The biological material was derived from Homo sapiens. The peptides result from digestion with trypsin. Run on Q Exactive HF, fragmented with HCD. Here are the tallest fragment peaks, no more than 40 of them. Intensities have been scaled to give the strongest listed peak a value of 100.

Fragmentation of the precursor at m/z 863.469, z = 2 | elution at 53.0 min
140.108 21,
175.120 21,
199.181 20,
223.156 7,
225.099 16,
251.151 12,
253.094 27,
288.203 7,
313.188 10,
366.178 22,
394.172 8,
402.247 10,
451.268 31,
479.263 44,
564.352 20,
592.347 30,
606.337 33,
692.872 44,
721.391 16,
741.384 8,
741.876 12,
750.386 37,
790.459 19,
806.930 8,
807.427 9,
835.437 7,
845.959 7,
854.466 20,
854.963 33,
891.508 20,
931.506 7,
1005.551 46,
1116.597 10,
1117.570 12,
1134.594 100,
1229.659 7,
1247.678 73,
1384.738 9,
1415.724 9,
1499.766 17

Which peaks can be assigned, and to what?
175.120 y1, 288.203 y2, 402.247 y3, 606.337 y5, 790.459 y6, 891.508 y7, 1005.551 y8, 1134.594 y9, 1247.678 y10, 1384.738 y11, 692.872 y11(2+), 1499.766 y12, 750.386 y12(2+), 806.930 y13(2+), 479.263 b4, 592.347 b5, 721.391 b6, 835.437 b7, 1117.570 y9-NH3, 1229.659 y10-H2O, 741.384 y12-H2O(2+), 741.876 y12-NH3(2+), 199.181 a2, 451.268 a4, 564.352 a5, 854.466 precursor-H2O(2+), 854.963 precursor-NH3(2+), 223.156 HL-CO internal, 225.099 DH-CO internal, 251.151 HL internal, 253.094 DH internal, 366.178 IDH internal, 807.427 y13(2+) iso1

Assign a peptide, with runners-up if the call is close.
LIDHLENTK[+56.0262]GFNLR (0.90)

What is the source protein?
Probable ATP-dependent RNA helicase DDX47 (DDX47, Q9H0S4), residues 153 to 166.

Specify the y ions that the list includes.
y1, y2, y3, y5, y6, y7, y8, y9, y10, y11, y12 and y13.

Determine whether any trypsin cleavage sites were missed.
Count: 0.

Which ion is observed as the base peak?
The signal at m/z 1134.594 corresponds to y9, namely the last 9 residues (ENTKGFNLR), charge 1+.